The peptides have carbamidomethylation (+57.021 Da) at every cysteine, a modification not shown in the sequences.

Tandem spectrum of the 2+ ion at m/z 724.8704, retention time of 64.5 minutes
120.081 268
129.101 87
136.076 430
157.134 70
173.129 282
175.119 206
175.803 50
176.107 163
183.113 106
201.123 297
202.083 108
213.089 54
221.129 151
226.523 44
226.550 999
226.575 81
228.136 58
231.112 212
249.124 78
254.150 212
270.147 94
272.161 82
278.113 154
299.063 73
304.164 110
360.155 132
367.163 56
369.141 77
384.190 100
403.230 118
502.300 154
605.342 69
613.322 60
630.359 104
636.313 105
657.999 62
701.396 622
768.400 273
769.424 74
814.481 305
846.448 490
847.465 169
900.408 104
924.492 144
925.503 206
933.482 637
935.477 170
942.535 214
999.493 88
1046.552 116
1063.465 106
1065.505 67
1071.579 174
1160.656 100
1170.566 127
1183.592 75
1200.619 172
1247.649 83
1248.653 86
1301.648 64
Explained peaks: 120.081 imm(F), 175.119 y1, 221.129 a2, 231.112 b2-H2O, 249.124 b2, 304.164 y2, 360.155 b3-H2O, 403.230 y3, 502.300 y4, 613.322 y5-NH3, 630.359 y5, 701.396 y6, 814.481 y7, 925.503 y8-NH3, 942.535 y8, 1071.579 y9, 1183.592 y10-NH3, 1200.619 y10
Candidate sequences: {"FTEEQIAQVVER": "high, 99%"}
Intensity explained: 33%
From protein: Phospholipid/glycerol acyltransferase domain-containing protein (FOMPIDRAFT_1058014, S8FSL2)
Precursor neutral mass: 1447.726 Da

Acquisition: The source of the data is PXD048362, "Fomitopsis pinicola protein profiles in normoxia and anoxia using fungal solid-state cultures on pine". Sample origin: Fomitopsis pinicola. Peptides were generated by digestion with trypsin. Acquisition was done on Orbitrap Exploris 480.